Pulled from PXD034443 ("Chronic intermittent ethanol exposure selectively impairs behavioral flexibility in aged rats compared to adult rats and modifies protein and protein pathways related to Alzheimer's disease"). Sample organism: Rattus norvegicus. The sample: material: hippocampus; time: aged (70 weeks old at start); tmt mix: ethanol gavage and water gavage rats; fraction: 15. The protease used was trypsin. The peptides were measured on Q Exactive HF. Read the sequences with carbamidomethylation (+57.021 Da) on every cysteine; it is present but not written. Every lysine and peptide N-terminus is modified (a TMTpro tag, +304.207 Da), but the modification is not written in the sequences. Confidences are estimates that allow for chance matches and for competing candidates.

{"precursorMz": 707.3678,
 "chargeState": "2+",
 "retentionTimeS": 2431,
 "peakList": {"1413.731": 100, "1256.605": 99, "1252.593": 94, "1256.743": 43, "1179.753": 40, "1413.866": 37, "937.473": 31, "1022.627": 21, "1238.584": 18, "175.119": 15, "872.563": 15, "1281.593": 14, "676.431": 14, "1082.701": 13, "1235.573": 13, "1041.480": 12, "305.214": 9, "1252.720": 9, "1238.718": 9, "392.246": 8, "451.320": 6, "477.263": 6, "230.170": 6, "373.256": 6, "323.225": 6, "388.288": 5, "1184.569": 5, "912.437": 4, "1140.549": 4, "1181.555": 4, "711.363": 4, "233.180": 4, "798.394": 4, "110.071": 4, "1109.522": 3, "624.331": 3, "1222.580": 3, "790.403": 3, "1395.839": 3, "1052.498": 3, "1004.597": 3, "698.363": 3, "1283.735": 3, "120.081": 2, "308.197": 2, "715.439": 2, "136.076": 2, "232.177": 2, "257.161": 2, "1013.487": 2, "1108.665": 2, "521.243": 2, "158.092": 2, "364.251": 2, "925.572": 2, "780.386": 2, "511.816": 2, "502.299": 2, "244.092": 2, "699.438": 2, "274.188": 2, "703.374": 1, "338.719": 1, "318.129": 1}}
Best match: GDFSSNEVVR (0.90)
Cleavages seen: 9 of 9; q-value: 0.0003
Peak annotations: 120.08 imm F | 158.09 y1-NH3 | 175.12 y1 | 257.16 y2-NH3 | 274.19 y2 | 305.21 intact tag | 373.26 y3 | 477.26 b2 | 502.30 y4 | 624.33 b3 | 698.36 precursor-H2O++ | 703.37 y6 | 711.36 b4 | 780.39 b5-H2O | 790.40 y7 | 798.39 b5 | 912.44 b6 | 937.47 y8 | 1013.49 a7 | 1041.48 b7 | 1052.50 y9 | 1140.55 b8 | 1222.58 b9-NH3 | 1413.73 precursor